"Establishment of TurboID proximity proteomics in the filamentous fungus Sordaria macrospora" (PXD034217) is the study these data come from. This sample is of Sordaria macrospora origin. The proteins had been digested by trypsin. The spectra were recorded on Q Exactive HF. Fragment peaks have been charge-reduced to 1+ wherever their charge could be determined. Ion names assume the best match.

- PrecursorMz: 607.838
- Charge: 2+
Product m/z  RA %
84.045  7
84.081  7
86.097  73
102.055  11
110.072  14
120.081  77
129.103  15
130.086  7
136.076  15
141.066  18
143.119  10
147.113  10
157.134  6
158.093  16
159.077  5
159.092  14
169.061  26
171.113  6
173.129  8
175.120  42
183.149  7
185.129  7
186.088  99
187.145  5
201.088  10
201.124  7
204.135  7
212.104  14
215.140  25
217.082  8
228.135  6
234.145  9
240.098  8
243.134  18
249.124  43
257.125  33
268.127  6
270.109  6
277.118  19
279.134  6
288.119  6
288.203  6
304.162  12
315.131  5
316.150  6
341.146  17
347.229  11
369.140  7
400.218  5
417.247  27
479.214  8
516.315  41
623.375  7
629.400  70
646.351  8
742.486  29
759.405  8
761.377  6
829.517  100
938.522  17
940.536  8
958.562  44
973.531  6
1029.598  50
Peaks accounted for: 84.05 is imm E-H2O; 86.10 is imm L/I; 102.06 is imm E; 158.09 is a2; 169.06 is b2-NH3; 173.13 is SI-CO internal; 175.12 is y1; 186.09 is b2; 201.09 is AE internal; 201.12 is SI internal; 215.14 is LE-CO internal; 217.08 is ES internal; 240.10 is b3-NH3; 243.13 is LE internal; 257.13 is b3; 270.11 is AES-H2O internal; 288.12 is AES internal; 304.16 is y2; 315.13 is NAE internal; 369.14 is b4-NH3; 400.22 is y3-NH3; 417.25 is y3; 516.32 is y4; 629.40 is y5; 742.49 is y6; 829.52 is y7; 958.56 is y8; 1029.60 is y9
Top candidate: ANAESILVLER [very high, 99%]
Modified residues: none | Molecular formula: C52H91N15O18 | Share of listed intensity explained: 64% | Backbone bonds with an ion: 9 of 10 | Organism: Sordaria macrospora | Stretches of unproven order: A1-N2